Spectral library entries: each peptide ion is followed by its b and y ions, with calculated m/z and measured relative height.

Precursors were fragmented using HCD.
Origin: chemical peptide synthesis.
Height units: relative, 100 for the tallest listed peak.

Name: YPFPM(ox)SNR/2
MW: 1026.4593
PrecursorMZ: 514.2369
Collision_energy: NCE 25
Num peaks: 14
175.119 5 y1
261.123 40 b2
310.645 27 y5(2+)
376.194 2 y3
384.179 52 y6(2+)
408.192 28 b3
432.705 96 y7(2+)
505.245 5 b4
523.229 4 y4
620.282 100 y5
652.280 1 b5
767.350 45 y6
853.355 1 b7
864.403 10 y7

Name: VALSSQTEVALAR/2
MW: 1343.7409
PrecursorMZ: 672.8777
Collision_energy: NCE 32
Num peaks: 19
171.113 48 b2
175.119 8 y1
246.156 10 y2
284.197 11 b3
359.240 8 y3
371.229 6 b4
430.277 19 y4
529.346 20 y5
586.320 2 b6
587.825 2 y11(2+)
623.344 1 y12(2+)
658.388 23 y6
759.436 59 y7
816.410 2 b8
887.495 28 y8
974.527 65 y9
1061.559 100 y10
1174.643 28 y11
1245.680 6 y12

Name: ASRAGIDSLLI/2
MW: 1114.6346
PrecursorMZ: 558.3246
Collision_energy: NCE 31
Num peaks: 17
132.102 10 y1
159.076 1 b2
245.186 21 y2
278.664 1 b6(2+)
315.178 1 b3
336.177 1 b7(2+)
379.693 6 b8(2+)
436.235 3 b9(2+)
443.236 1 b5
479.290 1 y9(2+)
492.777 1 b10(2+)
556.320 3 b6
671.347 16 b7
758.379 41 b8
871.463 100 b9
957.573 3 y9
984.547 21 b10

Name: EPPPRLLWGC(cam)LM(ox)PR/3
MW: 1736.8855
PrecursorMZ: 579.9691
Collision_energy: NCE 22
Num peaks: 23
175.119 2 y1
227.103 4 b2
266.649 4 y4(2+)
272.172 19 y2
346.665 15 y5(2+)
375.175 22 y6(2+)
419.207 21 y3
468.215 43 y7(2+)
523.793 4 b9(2+)
524.757 4 y8(2+)
532.291 37 y4
581.299 1 y9(2+)
659.350 8 y10(2+)
660.350 2 b11(2+)
692.322 27 y5
707.876 44 y11(2+)
749.343 82 y6
756.402 100 y12(2+)
803.477 1 b7
804.929 1 y13(2+)
935.423 37 y7
1046.578 1 b9
1048.507 1 y8

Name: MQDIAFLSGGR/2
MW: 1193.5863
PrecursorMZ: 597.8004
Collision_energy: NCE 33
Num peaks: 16
175.119 8 y1
232.140 1 y2
260.106 42 b2
289.162 8 y3
375.133 70 b3
376.194 25 y4
488.217 4 b4
489.278 27 y5
532.280 2 y10(2+)
559.254 2 b5
636.346 54 y6
706.323 1 b6
707.383 100 y7
820.468 32 y8
935.495 98 y9
1063.553 9 y10

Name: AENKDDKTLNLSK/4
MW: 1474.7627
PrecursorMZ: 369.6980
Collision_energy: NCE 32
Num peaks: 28
147.113 49 y1
174.118 3 y3(2+)
201.087 25 b2
234.145 100 y2
287.682 1 y5(2+)
315.130 1 b3
347.229 36 y3
377.188 1 b10(3+)
402.253 5 y7(2+)
414.882 1 b11(3+)
425.902 2 y11(3+)
451.714 4 b8(2+)
459.766 6 y8(2+)
461.272 32 y4
517.280 6 y9(2+)
558.252 3 b5
565.278 2 b10(2+)
574.356 25 y5
581.327 5 y10(2+)
621.820 1 b11(2+)
638.349 1 y11(2+)
673.279 4 b6
675.404 25 y6
801.374 3 b7
803.499 1 y7
902.421 2 b8
918.525 2 y8
1033.552 2 y9

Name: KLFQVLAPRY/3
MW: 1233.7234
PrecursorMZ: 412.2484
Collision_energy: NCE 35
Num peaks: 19
182.081 3 y1
195.131 1 b3(2+)
218.121 19 y3(2+)
242.186 7 b2
253.640 3 y4(2+)
259.160 8 b4(2+)
308.694 1 b5(2+)
310.182 1 y5(2+)
338.182 7 y2
365.237 1 b6(2+)
389.255 8 b3
435.235 93 y3
506.272 100 y4
517.313 21 b4
616.382 29 b5
619.356 46 y5
718.425 4 y6
729.466 4 b6
846.483 1 y7

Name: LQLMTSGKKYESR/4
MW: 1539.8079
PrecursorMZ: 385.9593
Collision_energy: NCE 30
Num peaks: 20
175.119 73 y1
242.150 32 b2
262.151 22 y2
341.680 10 y5(2+)
352.521 6 y9(3+)
355.234 17 b3
391.194 17 y3
396.201 3 y10(3+)
405.727 8 y6(2+)
433.896 3 y11(3+)
434.238 30 y7(2+)
477.754 67 y8(2+)
494.286 4 b9(2+)
528.278 100 y9(2+)
554.257 52 y4
593.798 61 y10(2+)
650.340 4 y11(2+)
682.352 37 y5
867.468 7 y7
954.500 5 y8

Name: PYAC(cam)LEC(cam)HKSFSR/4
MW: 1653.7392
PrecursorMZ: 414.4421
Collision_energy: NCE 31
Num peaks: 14
175.119 100 y1
261.123 59 b2
332.160 44 b3
381.206 61 y6(2+)
409.219 27 y3
461.222 52 y7(2+)
492.191 54 b4
496.251 79 y4
525.743 33 y8(2+)
582.285 36 y9(2+)
624.346 92 y5
662.300 34 y10(2+)
761.405 23 y6
921.436 27 y7

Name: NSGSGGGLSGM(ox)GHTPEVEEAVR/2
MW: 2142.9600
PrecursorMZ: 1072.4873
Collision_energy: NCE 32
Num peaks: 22
175.119 22 y1
202.082 7 b2
274.187 5 y2
345.224 12 y3
474.267 21 y4
603.310 16 y5
702.378 14 y6
757.849 7 y14(2+)
842.902 6 y16(2+)
871.412 5 y17(2+)
899.923 6 y18(2+)
928.473 100 y8
943.439 4 y19(2+)
971.950 6 y20(2+)
1015.466 6 y21(2+)
1029.521 39 y9
1115.453 7 b13
1166.580 11 y10
1216.501 9 b14
1223.601 23 y11
1427.658 6 y13
1514.690 7 y14

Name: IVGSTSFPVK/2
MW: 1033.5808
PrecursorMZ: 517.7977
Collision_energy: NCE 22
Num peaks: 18
147.113 1 y1
213.160 48 b2
246.181 1 y2
270.181 3 b3
343.234 4 y3
357.213 2 b4
411.721 1 y8(2+)
458.261 1 b5
461.256 4 y9(2+)
490.302 1 y4
545.293 1 b6
577.334 2 y5
678.382 4 y6
692.361 1 b7
765.414 4 y7
822.436 100 y8
888.483 1 b9
921.504 10 y9